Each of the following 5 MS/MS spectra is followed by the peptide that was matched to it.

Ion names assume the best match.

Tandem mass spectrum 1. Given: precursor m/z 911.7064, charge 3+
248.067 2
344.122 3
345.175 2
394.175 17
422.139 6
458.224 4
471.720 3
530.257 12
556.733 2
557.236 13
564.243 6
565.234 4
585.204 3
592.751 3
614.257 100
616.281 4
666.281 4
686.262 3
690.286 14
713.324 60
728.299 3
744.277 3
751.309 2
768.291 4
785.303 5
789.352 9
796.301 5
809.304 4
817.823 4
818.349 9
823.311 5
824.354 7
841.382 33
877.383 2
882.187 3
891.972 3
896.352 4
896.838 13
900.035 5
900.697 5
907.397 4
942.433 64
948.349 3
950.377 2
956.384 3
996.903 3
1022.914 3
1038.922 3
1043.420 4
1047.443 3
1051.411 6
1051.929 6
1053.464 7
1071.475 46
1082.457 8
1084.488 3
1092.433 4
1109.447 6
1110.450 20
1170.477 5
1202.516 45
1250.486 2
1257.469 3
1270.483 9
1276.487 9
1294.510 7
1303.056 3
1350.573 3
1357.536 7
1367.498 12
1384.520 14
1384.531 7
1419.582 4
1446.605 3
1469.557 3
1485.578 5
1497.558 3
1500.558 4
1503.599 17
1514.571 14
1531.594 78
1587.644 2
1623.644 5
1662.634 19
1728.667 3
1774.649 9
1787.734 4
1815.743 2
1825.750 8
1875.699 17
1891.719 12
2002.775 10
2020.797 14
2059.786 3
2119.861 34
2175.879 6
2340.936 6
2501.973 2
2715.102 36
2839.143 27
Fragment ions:
ion	m/z
y3 +C(+57.02)SK	394.18
y4 +Y	557.24
y5 +G	614.26
y6 +V	713.32
y7 +Q	841.38
y8 +T	942.43
y8^2+	471.72
y9 +E	1071.48
y10 +M	1202.52
y13 +C(+57.02)NF	1623.64
b3 +KSE	345.18
b5 +GQ	530.26
b6 +C(+57.02)	690.29
b7 +Q	818.35
b9 +EY	1110.45
b10 +C(+57.02)	1270.48
b11 +N	1384.52
b12 +F	1531.59
b13 +M	1662.63
b14^2+ +E	896.35
b16 +TQ	2020.80
b17 +V	2119.86
b19^2+ +GY	1170.48
b20^2+ +C(+57.02)	1250.49
y7-NH3	824.35
y9-H2O	1053.46
y10-H2O^2+	592.75
y11-H2O^2+	666.28
y12-NH3	1446.61
y21-NH3^2+	1294.51
b9-H2O	1092.43
b11-NH3	1367.50
b12-NH3	1514.57
b13-NH3^2+	823.31
b14-NH3	1774.65
b15-NH3	1875.70
b16-H2O	2002.78
b17-H2O^2+	1051.41
a9	1082.46
a12	1503.60
internal C(+57.02)S	248.07
internal ETQV	458.22
Candidates: {"KSEGQC(+57.02)QEYC(+57.02)NFMETQVGYC(+57.02)SK": "confident, 99%"}
Cleavages seen: 16 of 21; Organism: Mus musculus; Precursor neutral mass: 2732.097 Da

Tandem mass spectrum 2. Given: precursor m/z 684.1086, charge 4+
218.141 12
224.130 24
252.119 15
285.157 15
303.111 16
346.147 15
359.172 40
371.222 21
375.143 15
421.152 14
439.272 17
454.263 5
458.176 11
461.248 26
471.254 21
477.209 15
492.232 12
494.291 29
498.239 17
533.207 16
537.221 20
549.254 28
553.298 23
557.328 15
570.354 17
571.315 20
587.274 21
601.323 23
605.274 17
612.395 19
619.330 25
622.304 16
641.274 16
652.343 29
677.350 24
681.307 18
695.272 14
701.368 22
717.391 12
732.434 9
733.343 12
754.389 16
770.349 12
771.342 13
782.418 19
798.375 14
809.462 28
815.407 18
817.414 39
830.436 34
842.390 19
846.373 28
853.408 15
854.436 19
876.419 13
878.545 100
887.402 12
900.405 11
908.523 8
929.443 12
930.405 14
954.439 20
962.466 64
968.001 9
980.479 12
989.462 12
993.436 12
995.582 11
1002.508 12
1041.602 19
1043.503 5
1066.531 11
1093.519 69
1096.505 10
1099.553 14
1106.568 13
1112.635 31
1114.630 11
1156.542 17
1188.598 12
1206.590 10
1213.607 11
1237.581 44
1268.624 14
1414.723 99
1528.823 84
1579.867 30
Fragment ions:
ion	m/z
y7	878.55
y8 +Y	1041.60
y9 +A	1112.64
y13	1414.72
b3 +NML	359.17
b6 +DKV	701.37
b7 +N	815.41
b8 +F	962.47
b9 +M	1093.52
b10 +I	1206.59
y3-H2O	371.22
b7-NH3	798.38
b10-H2O	1188.60
b19-H2O^2+	1043.50
internal IGGG	285.16
internal GGGM	303.11
Candidates: {"NMLDKVNFMIIGGGMAYTFLKELK": "fairly confident, 90%"}
Cleavages seen: 10 of 23; Organism: Mus musculus; Precursor neutral mass: 2732.405 Da

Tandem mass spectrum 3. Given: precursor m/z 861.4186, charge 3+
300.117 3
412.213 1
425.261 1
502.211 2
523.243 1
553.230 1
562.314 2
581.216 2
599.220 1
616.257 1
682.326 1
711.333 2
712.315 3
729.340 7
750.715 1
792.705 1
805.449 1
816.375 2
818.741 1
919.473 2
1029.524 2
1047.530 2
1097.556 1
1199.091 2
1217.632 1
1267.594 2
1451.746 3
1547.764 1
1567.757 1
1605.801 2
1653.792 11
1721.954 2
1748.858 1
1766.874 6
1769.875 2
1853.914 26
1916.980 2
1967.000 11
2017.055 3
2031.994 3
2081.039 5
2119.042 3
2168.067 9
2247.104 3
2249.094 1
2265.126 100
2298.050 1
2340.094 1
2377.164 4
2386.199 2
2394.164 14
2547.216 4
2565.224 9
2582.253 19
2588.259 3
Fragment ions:
ion	m/z
y3 +HLR	425.26
y4 +H	562.31
y7 +DEL	919.47
y8 +Q	1047.53
y10 +GI	1217.63
y12 +FS	1451.75
y14 +SD	1653.79
y15 +I	1766.87
y16 +S	1853.91
y17 +L	1967.00
y18 +N	2081.04
y19 +S	2168.07
y20 +P	2265.13
y21 +E	2394.16
b5	502.21
b6 +N	616.26
b7 +L	729.34
b8 +S	816.38
y8-H2O	1029.52
y15-H2O	1748.86
y20-H2O	2247.10
b3-H2O	300.12
b7-H2O	711.33
b7-NH3	712.32
precursor	2582.25
Candidates: {"TSEPSNLSISDFSGIQDELHHLR": "confident, 99%"}
Cleavages seen: 14 of 22; Organism: Mus musculus; Precursor neutral mass: 2581.234 Da

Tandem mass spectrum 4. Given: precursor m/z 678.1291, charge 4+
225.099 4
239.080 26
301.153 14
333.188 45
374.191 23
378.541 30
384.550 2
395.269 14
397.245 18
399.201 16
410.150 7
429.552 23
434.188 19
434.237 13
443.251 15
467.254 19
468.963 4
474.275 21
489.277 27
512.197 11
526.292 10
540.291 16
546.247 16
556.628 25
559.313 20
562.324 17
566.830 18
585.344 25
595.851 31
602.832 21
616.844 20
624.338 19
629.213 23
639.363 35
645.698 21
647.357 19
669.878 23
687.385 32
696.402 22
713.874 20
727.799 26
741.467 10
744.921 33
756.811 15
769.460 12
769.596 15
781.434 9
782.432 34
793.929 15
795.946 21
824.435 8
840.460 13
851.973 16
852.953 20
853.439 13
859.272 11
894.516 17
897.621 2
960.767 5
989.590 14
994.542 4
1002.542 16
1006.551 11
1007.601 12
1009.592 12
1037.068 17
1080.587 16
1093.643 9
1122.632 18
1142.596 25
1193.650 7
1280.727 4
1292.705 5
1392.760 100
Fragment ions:
ion	m/z
y2 +WK	333.19
y3 +T	434.24
y6 +TFV	781.43
y7 +L	894.52
y8 +I	1007.60
y9 +D	1122.63
b2 +HS	225.10
b10^2+	595.85
b11^2+ +S	639.36
b12^2+ +N	696.40
b13^2+ +P	744.92
b15^2+ +VD	851.97
y8-H2O	989.59
y10-NH3^2+	602.83
b12-H2O^2+	687.39
b18-H2O^2+	1006.55
b19-NH3^2+	1080.59
internal VSN	301.15
internal DILT	443.25
Candidates: {"HSPRC(+57.02)KIIVVSNPVDILTFVTWK": "fairly confident, 90%"}
Cleavages seen: 11 of 22; Organism: Mus musculus; Precursor neutral mass: 2708.487 Da

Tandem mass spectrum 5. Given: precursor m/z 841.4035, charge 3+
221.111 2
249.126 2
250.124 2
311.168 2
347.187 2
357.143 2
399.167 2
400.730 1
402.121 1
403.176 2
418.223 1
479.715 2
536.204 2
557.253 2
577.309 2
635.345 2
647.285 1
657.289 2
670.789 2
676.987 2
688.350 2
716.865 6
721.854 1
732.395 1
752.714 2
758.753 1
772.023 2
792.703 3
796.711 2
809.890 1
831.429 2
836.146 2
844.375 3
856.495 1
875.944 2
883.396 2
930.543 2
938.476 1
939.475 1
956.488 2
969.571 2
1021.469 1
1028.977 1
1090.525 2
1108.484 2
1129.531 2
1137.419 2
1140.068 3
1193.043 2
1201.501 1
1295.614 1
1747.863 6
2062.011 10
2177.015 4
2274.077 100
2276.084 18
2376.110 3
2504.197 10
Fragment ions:
ion	m/z
y3 +EAK	347.19
y12^2+	716.87
y15 +SLD	1747.86
y16^2+ +Q	938.48
y17 +W	2062.01
y18 +D	2177.02
y19 +P	2274.08
b2 +FT	249.13
b5 +PDW	647.29
b20	2376.11
b7-H2O	844.38
internal PDW	399.17
Candidates: {"FTPDWQSLDSRPLPSWFDEAK": "fairly confident, 90%"}
Cleavages seen: 8 of 20; Organism: Mus musculus; Precursor neutral mass: 2521.189 Da

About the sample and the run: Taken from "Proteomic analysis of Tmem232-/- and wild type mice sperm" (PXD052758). The sample is from Mus musculus. Cleavage enzyme: trypsin. Instrument of acquisition: timsTOF Pro. These are deconvoluted peaks, so an ion of higher charge, the precursor included, can appear at its 1+ m/z.